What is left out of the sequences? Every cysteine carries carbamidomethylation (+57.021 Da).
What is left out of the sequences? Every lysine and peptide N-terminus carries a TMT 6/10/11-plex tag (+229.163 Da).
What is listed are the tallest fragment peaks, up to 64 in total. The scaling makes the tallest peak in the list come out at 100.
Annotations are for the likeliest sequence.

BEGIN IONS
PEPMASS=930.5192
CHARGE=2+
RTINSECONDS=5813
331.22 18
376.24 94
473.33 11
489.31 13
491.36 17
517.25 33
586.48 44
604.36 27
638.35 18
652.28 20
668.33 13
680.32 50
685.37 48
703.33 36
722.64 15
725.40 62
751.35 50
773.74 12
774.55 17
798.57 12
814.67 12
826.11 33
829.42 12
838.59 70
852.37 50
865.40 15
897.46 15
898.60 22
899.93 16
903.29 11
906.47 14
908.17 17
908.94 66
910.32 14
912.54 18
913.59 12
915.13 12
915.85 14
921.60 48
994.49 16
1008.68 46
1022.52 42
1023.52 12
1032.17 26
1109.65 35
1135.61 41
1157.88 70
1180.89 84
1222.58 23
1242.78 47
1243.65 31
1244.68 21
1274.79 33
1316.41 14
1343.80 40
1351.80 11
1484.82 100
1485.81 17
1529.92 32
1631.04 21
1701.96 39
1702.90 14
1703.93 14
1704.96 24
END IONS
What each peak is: y1 +K (376.24) | y2 +D (491.36) | y3 +F (638.35) | y4 +S (725.40) | y5 +L (838.59) | y7 +GI (1008.68) | y8 +T (1109.65) | y10 +YA (1343.80) | y11 +W (1529.92) | b1 +T (331.22) | b2 +W (517.25) | b3 +Y (680.32) | b4 +A (751.35) | b5 +T (852.37) | b7 +GI (1022.52) | b8 +L (1135.61) | b9 +S (1222.58) | b11 +FD (1484.82) | y2-18 (473.33) | b10-18 (1351.80) | a2 (489.31) | a3 (652.28) | precursor-18^2 (921.60) | b7 iso1 (1023.52) | b11 iso1 (1485.81)
Candidate: TWYATGILSFDK, firm, 99%
Elemental formula: C83[13C]8H136N16[15N]2O23
Calculated monoisotopic mass: 1859.0235 Da
Mass error: +0.2 ppm
Bond coverage: 10 of 11
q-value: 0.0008
Observed mass: 1859.024 Da
Stretches of unproven order: G6-I7

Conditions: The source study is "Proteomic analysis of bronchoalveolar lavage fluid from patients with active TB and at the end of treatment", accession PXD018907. Organism(s): Homo sapiens. Sample details: material: bronchoalveolar lavage fluid supernatant; mixed groups: active TB pretreatment and end of treatment in one TMT set; extract: albumin and IgG depleted, C18 StageTip fractionated peptides; fraction: fraction 8. Peptides were produced with trypsin as the protease. Instrument = Orbitrap Fusion Lumos; fragmentation = CID. Expect fragment mass errors of up to 0.5 m/z.